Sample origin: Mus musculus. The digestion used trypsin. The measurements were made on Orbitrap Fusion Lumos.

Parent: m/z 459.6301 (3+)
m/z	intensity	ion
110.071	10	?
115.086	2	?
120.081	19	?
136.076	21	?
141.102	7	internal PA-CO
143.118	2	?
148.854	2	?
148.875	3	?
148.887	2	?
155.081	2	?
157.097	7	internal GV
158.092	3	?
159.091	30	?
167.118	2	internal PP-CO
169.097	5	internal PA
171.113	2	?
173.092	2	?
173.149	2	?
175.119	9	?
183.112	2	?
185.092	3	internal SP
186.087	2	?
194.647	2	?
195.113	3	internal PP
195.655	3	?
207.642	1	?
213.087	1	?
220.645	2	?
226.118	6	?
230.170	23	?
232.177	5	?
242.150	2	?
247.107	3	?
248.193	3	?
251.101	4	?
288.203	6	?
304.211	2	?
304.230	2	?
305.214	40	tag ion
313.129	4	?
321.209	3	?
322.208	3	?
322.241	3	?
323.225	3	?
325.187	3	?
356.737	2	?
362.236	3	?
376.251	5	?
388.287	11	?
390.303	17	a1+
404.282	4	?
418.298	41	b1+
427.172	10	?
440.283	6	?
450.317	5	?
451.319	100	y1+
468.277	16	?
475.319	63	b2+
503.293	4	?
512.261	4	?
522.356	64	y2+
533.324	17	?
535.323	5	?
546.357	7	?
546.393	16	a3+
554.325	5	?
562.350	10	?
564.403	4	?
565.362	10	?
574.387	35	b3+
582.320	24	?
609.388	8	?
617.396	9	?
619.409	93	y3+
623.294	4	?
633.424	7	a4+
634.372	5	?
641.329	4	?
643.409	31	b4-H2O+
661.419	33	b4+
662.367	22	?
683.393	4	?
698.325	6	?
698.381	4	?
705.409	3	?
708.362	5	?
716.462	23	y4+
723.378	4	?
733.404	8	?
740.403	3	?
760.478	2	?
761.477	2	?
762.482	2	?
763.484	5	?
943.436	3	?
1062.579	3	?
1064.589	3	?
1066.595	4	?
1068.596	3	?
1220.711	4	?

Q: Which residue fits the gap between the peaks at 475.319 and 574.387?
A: It works out to 99.068, which fits valine (V) (residue mass 99.068).

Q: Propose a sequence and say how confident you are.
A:
#1 (+304.21)-IGVSPPAK(+304.21): 99%

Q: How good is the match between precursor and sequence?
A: The calculated value is m/z 459.6301, and the resulting error is 0.0 ppm.

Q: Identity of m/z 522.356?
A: m/z 522.356, ion y2+, the last 2 residues (AK), charge 1+.

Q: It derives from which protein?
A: Serine protease 23 (Prss23, Q9D6X6), residues 262 to 269.